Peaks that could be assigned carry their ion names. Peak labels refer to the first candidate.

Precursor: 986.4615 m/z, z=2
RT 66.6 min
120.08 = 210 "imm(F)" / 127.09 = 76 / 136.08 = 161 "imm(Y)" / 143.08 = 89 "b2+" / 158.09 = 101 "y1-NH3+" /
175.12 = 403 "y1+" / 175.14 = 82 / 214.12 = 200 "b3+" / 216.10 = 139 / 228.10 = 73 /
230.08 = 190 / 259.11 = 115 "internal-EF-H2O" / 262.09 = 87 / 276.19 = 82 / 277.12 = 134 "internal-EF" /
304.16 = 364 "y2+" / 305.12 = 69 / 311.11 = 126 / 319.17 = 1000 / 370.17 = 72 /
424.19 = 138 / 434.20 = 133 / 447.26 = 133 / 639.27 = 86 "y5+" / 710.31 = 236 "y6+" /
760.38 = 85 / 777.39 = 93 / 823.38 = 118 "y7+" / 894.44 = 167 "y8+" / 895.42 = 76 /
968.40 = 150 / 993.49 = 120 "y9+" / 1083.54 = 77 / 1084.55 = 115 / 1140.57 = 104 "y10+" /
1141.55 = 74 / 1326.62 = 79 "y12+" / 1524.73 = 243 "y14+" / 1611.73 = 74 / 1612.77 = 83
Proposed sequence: AAAM(ox)SPTGEFVAIAGYDER
Chance of being right: 0.99
Other possibilities: none
Molecular formula: C85H130N22O30S; Precursor error: +2.1 ppm; Intensity explained: 48%; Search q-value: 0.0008; Protein: Uncharacterized protein (PTSG_07541, F2UH23); Observed mass: 1970.908 Da; Stretches of unproven order: M4-S5, P6-T7, G8-E9, G15-D17

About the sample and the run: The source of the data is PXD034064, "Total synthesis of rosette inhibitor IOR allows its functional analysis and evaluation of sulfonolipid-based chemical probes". Protease for the digest: trypsin.